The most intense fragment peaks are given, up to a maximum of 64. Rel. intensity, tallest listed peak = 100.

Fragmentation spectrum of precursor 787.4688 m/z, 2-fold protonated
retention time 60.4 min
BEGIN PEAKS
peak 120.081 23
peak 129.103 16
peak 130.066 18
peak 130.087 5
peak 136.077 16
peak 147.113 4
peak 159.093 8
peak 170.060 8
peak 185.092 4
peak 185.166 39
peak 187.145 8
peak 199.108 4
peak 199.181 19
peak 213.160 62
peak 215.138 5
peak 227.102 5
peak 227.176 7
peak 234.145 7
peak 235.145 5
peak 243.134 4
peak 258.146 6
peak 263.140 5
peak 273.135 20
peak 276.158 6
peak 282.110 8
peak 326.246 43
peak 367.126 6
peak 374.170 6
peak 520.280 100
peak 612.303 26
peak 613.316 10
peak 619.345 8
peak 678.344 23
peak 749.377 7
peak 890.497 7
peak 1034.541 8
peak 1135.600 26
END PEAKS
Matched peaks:
147.113 y1 +K
276.158 y2 +E
520.280 y4 +PF
619.345 y5 +V
890.497 y8 +GTI
1034.541 y10 +SG
1135.600 y11 +T
213.160 b2 +VI
326.246 b3 +L
129.103 y1-H2O
130.087 y1-NH3
258.146 y2-H2O
185.166 a2
187.145 IT-CO internal
199.181 IL-CO internal
215.138 IT internal
227.176 IL internal
374.170 PFE internal
120.081 Imm-F
Best hit: VILITSGGTIVPFEK 0.99
Modifications: none; Elemental formula: C74H124N16O21; Precursor mass error: +6.6 ppm; Intensity explained: 68%; Backbone bonds with an ion: 9 of 14; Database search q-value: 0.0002; Protein: Phosphopantothenatecysteine ligase (DDB_G0282611, Q54S85); Precursor neutral mass: 1572.923 Da

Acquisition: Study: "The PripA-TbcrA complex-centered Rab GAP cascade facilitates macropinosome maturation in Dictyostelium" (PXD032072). The biological source of the sample is Dictyostelium discoideum. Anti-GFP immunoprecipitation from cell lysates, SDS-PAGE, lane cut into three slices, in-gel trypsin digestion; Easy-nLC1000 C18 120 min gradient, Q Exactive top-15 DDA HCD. Protease for the digest: trypsin. Acquisition details: instrument Q Exactive, fragmentation HCD.